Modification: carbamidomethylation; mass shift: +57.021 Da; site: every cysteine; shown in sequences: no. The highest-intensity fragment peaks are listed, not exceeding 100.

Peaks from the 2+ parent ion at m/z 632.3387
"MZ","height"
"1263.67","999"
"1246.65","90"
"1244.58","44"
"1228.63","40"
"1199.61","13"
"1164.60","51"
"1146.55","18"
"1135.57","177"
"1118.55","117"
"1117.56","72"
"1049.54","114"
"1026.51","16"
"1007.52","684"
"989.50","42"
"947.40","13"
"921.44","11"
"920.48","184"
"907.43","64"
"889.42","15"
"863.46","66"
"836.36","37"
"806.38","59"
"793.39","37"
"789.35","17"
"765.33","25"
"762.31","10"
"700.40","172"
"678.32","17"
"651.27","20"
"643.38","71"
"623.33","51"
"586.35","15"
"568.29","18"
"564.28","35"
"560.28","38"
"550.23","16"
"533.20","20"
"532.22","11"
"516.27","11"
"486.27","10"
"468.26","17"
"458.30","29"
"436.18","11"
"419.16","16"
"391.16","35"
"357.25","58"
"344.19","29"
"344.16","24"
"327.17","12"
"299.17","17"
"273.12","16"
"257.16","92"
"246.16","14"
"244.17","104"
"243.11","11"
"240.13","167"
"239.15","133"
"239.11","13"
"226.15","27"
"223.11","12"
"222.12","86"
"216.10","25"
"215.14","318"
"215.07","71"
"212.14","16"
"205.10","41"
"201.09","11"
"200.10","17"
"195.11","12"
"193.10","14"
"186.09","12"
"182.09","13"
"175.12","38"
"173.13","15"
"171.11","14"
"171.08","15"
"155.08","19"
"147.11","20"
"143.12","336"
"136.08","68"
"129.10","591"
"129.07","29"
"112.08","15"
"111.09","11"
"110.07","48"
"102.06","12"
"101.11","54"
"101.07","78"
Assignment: KQSGYGGQTKPI
Certainty: 0.99
Error: +0.7 ppm; Share of listed intensity explained: 58%; Backbone bonds with an ion: 9 of 11; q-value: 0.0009; Source protein: 60S ribosomal protein L44-like (LOC104219623, A0A1U7VKU7); Protein positions: 69-80; Precursor neutral mass: 1262.663 Da; Order not fixed by the main ion series: K10-I12
Fragment ions:
101.07  Q immonium
101.11  a1
136.08  Y immonium
239.15  b2-H2O
240.13  b2-NH3
243.11  int. GGQ
257.16  b2
273.12  int. QSG
327.17  b3-NH3
344.16  int. GGQT
344.19  b3
357.25  y3
436.18  int. QSGY
458.30  y4
564.28  b5
568.29  y11++
586.35  y5
623.33  parent-H2O++
643.38  y6
678.32  b7
700.40  y7
789.35  b8-NH3
806.38  b8
863.46  y8
889.42  b9-H2O
907.43  b9
920.48  y9
989.50  y10-H2O
1007.52  y10
1117.56  y11-H2O
1118.55  y11-NH3
1135.57  y11
1263.67  parent

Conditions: The sample originates from Nicotiana benthamiana. Recorded for this sample: material: leaf; extract: streptavidin-enriched biotinylated proteins; treatment: biotin labelling; method: Q Exactive HF, top7; pooled peak list. The sample was digested using trypsin. Where isotope peaks gave a fragment's charge, it was converted to its singly charged m/z.